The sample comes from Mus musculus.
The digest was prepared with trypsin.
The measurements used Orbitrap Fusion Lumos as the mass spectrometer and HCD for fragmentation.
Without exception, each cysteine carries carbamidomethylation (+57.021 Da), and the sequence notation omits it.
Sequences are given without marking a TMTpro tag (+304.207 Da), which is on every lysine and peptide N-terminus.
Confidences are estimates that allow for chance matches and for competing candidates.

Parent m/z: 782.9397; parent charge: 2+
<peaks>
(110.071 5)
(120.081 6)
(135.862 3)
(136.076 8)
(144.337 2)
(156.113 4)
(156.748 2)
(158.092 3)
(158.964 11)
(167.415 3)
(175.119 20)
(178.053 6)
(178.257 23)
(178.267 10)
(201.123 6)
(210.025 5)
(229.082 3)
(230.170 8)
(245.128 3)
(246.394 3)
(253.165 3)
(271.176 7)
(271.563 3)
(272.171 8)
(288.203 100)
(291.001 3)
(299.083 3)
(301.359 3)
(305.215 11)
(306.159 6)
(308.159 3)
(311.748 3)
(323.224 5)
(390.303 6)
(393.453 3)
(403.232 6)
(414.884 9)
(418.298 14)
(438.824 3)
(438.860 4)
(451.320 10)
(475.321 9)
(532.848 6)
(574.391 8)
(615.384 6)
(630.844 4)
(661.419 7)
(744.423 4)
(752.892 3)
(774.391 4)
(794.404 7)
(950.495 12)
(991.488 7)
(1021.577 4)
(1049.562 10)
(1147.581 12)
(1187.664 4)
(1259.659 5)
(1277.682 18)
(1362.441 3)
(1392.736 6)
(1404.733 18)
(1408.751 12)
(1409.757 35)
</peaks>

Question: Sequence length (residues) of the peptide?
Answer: 11 residues.

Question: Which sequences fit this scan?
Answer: LGVSCEVIDLR (99%)

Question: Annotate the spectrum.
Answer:
158.09  y1-NH3
175.12  y1
271.18  y2-NH3
288.20  y2
305.22  tag ion
390.30  a1
403.23  y3
418.30  b1
475.32  b2
574.39  b3
615.38  y5
661.42  b4
744.42  y6
950.50  b6
991.49  y8
1049.56  b7
1147.58  y10
1259.66  b9-H2O
1277.68  b9

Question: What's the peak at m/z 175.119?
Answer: m/z 175.119 = y1; the last residue (R), charge 1+.

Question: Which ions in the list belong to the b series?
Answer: b1, b2, b3, b4, b6, b7 and b9.

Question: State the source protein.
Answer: 2-oxoisovalerate dehydrogenase subunit beta, mitochondrial (Bckdhb, Q6P3A8), residues 293 to 303.